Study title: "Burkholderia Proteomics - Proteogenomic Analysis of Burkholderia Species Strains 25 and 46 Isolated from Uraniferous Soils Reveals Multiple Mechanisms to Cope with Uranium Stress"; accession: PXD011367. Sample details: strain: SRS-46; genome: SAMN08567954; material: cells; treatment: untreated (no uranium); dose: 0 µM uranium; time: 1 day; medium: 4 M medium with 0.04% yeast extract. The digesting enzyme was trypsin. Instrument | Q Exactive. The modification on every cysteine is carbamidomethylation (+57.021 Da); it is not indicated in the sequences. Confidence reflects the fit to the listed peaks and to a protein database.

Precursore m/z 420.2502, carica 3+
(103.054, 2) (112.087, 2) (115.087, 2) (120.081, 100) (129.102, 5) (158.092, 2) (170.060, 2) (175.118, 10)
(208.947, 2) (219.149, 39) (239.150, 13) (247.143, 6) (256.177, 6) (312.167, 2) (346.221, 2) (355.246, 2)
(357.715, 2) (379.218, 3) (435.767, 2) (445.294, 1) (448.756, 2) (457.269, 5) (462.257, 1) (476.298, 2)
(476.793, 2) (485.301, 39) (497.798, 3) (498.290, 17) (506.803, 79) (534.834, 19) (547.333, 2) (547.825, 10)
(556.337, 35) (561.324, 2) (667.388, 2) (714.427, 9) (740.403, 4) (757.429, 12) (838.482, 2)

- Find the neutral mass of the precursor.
  Subtract 1.00728 from the m/z and multiply the result by 3: 1257.729 Da.

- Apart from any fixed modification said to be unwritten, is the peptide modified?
  Yes. To report: carbamylation on K10.

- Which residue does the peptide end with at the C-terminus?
  R, that is, arginine.

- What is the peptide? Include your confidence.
  FVVRPGGTVK[+43.0058]R
Posterior probability: 90%

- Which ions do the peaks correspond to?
  imm(R-NH3) (112.087); imm(F) (120.081); y1-NH3 (158.092); y1 (175.118); a2 (219.149); b2 (247.143); VR internal (256.177); y2 (346.221); VVR internal (355.246); y7^2 (379.218); b9-NH3^2 (448.756); b9^2 (457.269); y9-H2O^2 (497.798); y9-NH3^2 (498.290); y9^2 (506.803); y10-H2O^2 (547.333); y10-NH3^2 (547.825); y10^2 (556.337); y7-NH3 (740.403); y7 (757.429)

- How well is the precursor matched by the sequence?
  The error is -1.4 ppm relative to the theoretical m/z of 420.2508.